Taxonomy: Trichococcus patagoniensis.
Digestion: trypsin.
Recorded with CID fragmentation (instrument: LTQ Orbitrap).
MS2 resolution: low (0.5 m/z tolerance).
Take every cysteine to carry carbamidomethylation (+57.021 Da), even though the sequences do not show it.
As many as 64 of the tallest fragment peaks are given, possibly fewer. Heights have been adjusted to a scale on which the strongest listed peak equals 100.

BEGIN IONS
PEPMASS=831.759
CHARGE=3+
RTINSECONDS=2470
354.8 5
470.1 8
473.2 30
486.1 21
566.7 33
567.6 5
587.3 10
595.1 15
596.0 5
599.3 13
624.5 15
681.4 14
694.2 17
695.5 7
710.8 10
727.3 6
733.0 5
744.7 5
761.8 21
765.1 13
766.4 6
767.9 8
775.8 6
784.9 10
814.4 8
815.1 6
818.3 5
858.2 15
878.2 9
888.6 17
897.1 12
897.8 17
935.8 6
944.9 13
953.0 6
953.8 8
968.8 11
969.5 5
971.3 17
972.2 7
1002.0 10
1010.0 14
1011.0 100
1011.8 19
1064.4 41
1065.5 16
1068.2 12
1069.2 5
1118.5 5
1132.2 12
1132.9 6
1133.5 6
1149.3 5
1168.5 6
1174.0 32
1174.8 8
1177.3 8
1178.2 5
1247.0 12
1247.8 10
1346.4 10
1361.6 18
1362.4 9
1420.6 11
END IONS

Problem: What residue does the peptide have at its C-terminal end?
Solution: Lysine, i.e. K.

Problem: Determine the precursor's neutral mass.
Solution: Computed: 2492.255 Da. Method: (m/z − 1.00728) × 3.

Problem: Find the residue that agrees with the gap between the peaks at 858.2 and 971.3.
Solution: Gap of 113.1 observed, consistent with residue mass 113.1 for leucine or isoleucine (L/I).

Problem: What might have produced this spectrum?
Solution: IRGSEIAMIFQDPM(ox)TSLNPTQK
Match probability: 99%

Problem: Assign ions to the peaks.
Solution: 1011.0 = b18^2, 566.7 = y10^2, 1174.0 = b21^2, 473.2 = y4, 761.8 = y13^2, 486.1 = b9^2, 1361.6 = b12, 897.8 = b16^2, 971.3 = b9, 888.6 = y8 or b16-H2O^2, 624.5 = y11^2, 858.2 = b8, 681.4 = b12^2, 944.9 = b17-H2O^2, 587.3 = y5, 1002.0 = b18-H2O^2, 953.8 = b17^2, 972.2 = b9 13C, 727.3 = b7, 818.3 = y14^2, 1118.5 = b10